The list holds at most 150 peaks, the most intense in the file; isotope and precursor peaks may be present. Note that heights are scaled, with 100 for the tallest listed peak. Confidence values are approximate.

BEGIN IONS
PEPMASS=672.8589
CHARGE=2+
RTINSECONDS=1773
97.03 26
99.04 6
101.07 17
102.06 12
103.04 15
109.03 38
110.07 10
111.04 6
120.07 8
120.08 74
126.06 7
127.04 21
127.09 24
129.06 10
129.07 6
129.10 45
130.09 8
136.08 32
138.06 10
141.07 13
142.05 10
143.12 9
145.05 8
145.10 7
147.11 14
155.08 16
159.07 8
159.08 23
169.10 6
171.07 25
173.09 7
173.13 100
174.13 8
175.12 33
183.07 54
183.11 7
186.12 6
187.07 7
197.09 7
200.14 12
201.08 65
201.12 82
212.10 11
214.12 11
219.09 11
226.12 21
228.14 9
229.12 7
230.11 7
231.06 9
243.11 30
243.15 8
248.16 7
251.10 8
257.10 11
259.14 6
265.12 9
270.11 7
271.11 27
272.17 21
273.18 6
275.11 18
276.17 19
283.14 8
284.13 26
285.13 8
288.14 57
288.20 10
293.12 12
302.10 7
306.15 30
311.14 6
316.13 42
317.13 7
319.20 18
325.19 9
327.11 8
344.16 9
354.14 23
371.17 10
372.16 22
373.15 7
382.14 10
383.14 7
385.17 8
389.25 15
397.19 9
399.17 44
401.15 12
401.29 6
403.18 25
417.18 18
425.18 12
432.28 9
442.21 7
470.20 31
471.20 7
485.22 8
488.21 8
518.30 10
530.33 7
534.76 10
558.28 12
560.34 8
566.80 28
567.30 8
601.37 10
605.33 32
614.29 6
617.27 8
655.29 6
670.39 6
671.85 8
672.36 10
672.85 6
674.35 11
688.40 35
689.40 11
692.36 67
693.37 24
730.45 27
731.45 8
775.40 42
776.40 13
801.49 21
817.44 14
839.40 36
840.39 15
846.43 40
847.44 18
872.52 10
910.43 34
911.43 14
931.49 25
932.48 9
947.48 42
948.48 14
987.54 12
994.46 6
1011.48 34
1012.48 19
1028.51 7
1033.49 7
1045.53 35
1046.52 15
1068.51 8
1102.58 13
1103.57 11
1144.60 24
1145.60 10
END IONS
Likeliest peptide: TVVNNESAEIIR (99%)
Modified residues: none; Matched intensity: 16%; Backbone bonds with an ion: 10 of 11; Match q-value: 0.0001; Neutral mass: 1343.703 Da
Peak labels:
  102.06 imm E
  173.13 a2
  174.13 a2 isotope
  175.12 y1
  183.11 b2-H2O
  201.12 b2
  288.20 y2
  401.29 y3
  530.33 y4
  601.37 y5
  670.39 y6-H2O
  688.40 y6
  689.40 y6 isotope
  817.44 y7
  931.49 y8
  1028.51 y9-NH3
  1045.53 y9
  1144.60 y10

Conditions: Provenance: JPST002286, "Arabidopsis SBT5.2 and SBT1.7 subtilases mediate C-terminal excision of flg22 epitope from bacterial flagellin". Sample conditions: organism: Arabidopsis thaliana; strain: Columbia; material: submerged culture medium; genotype: wild type; medium: B5 liquid medium with 1% sucrose; extract: Lys-C/trypsin digest. Proteins were proteolysed with trypsin. Recorded with HCD fragmentation (instrument: Q Exactive).